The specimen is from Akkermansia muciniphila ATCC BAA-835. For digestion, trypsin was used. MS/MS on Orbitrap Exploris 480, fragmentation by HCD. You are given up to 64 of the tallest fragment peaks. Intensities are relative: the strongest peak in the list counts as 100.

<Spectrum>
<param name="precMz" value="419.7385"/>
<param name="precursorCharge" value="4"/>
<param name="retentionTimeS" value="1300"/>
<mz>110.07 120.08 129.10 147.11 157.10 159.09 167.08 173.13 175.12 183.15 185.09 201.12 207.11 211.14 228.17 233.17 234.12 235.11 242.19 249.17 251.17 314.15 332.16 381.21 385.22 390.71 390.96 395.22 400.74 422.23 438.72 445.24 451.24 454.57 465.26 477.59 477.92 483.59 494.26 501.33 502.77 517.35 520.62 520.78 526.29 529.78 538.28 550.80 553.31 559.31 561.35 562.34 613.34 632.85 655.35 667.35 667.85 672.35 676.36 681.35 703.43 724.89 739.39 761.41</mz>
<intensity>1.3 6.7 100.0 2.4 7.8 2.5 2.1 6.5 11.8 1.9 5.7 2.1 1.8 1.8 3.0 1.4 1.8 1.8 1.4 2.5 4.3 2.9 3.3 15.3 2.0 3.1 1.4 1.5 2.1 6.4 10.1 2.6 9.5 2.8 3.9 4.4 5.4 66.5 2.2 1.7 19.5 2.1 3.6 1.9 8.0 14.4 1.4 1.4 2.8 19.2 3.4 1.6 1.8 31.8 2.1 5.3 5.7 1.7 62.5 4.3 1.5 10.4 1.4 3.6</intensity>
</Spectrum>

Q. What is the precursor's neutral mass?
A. From (m/z − 1.00728) × 4 we get 1674.925 Da.

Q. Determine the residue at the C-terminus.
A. R, arginine.

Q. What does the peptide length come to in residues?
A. It contains 14 residues.

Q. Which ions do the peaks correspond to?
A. 483.59 (y12(3+)) | 676.36 (y11(2+)) | 632.85 (y10(2+)) | 502.77 (y8(2+)) | 559.31 (y9(2+)) | 381.21 (y6(2+)) | 175.12 (y1) | 724.89 (y12(2+)) | 438.72 (y7(2+)) | 451.24 (y11(3+)) | 526.29 (y13(3+)) | 157.10 (internal-PS-CO) | 120.08 (Imm-F) | 422.23 (y10(3+)) | 185.09 (internal-PS) | 667.85 (y11-NH3(2+)) | 667.35 (y11-H2O(2+)) | 251.17 (y4(2+)) | 761.41 (y6) | 332.16 (internal-PSF) | 228.17 (b2) | 445.24 (internal-PSFL) | 494.26 (y8-NH3(2+)) | 167.08 (internal-PS-H2O) | 207.11 (internal-SF-CO) | 211.14 (b2-NH3) | 235.11 (internal-SF) | 613.34 (y5-NH3) | 501.33 (y4) | 242.19 (internal-LK) | 550.80 (y9-NH3(2+))

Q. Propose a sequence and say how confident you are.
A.
1. VKPSFLKDMEAVRR	99%